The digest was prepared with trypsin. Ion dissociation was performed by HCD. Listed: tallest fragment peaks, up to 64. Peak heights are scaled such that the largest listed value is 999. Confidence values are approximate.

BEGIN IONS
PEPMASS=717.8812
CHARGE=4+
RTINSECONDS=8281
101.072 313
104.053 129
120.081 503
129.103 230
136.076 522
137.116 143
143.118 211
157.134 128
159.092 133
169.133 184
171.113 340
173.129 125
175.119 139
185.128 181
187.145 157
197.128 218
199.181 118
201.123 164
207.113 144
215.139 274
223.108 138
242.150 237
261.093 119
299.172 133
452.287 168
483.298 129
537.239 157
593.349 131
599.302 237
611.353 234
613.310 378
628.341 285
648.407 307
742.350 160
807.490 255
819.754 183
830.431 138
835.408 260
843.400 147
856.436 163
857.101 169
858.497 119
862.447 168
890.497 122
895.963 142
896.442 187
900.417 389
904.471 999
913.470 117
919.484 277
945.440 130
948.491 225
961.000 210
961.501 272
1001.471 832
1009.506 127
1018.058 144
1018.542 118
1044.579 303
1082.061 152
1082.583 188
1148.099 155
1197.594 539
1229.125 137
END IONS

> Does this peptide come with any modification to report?
None to report.

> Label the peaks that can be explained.
y1 175.12 | y5 613.31 | y6 742.35 | y7 843.40 | y8 900.42 | y9 1001.47 | y11 1197.59 | y11(2+) 599.30 | y16(2+) 904.47 | y17(2+) 961.00 | y19(2+) 1082.06 | y21(2+) 1229.13 | y21(3+) 819.75 | y22(3+) 862.45 | b2 171.11 | b7 835.41 | b8 948.49 | y16-17(2+) 895.96 | b21-18(2+) 1148.10 | a2 143.12 | PV-28 internal 169.13 | VT-28 internal 173.13 | PV internal 197.13 | VT internal 201.12 | LQ internal 242.15 | ME internal 261.09 | GLQ internal 299.17 | YMEL internal 537.24 | PKEKQ internal 611.35 | imm Q 101.07 | imm M 104.05 | imm F 120.08 | imm Y 136.08 | y17(2+) iso1 961.50

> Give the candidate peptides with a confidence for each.
#1 LGLQYMELIPKEKQPVTGTEGAFYR (99%)